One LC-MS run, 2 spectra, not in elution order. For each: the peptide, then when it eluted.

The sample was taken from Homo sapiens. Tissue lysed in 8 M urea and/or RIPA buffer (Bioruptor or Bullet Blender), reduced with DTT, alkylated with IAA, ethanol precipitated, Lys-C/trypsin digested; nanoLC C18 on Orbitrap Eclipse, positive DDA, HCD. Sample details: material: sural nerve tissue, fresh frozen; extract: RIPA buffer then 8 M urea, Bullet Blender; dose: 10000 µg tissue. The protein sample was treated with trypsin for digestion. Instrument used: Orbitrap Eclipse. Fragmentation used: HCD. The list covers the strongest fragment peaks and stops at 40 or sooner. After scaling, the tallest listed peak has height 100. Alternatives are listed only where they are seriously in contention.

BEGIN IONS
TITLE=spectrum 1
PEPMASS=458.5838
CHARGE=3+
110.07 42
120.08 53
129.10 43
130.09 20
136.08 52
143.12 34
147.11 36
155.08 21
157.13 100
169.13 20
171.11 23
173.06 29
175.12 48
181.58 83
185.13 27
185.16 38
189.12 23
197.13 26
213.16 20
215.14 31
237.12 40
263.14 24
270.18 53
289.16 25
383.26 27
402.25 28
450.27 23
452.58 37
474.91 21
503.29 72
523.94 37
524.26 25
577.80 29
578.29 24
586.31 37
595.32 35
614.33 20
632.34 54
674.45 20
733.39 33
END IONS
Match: AIQSAGLTETLNR
Certainty: near certain, 99%
Close rivals: none close
Interpreted peaks: [(175.12, "y1 +R"), (289.16, "y2 +N"), (402.25, "y3 +L"), (503.29, "y4 +T"), (632.34, "y5 +E"), (733.39, "y6 +T"), (595.32, "y11 2+"), (185.13, "b2 +AI"), (614.33, "y5-H2O"), (586.31, "y11-H2O 2+"), (157.13, "a2"), (452.58, "precursor-H2O 3+")]
Elution time: 63.0 minutes

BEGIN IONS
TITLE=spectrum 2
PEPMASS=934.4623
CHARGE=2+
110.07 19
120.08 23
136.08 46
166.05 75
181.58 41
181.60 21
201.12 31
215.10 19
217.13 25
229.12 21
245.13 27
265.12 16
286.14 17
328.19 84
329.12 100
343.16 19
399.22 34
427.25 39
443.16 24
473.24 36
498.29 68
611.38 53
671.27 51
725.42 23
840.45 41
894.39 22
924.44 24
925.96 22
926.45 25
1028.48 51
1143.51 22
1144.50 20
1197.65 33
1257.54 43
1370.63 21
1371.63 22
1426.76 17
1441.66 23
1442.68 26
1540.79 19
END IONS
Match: VDIVAINDPFIDLNYM(ox)
Certainty: near certain, 99%
Close rivals: none close
Interpreted peaks: [(166.05, "y1 +M(ox)"), (329.12, "y2 +Y"), (443.16, "y3 +N"), (671.27, "y5 +DL"), (1028.48, "y8 +PFI"), (1143.51, "y9 +D"), (1257.54, "y10 +N"), (1370.63, "y11 +I"), (1441.66, "y12 +A"), (215.10, "b2 +VD"), (328.19, "b3 +I"), (427.25, "b4 +V"), (498.29, "b5 +A"), (611.38, "b6 +I"), (725.42, "b7 +N"), (840.45, "b8 +D"), (1197.65, "b11 +PFI"), (265.12, "y2-CH4SO"), (201.12, "DI-CO internal"), (217.13, "PF-CO internal"), (229.12, "DI internal"), (245.13, "PF internal"), (343.16, "IND internal"), (399.22, "DIVA internal"), (473.24, "DPFI internal"), (120.08, "F immonium"), (136.08, "Y immonium"), (1371.63, "y11 13C")]
Elution time: 128.1 minutes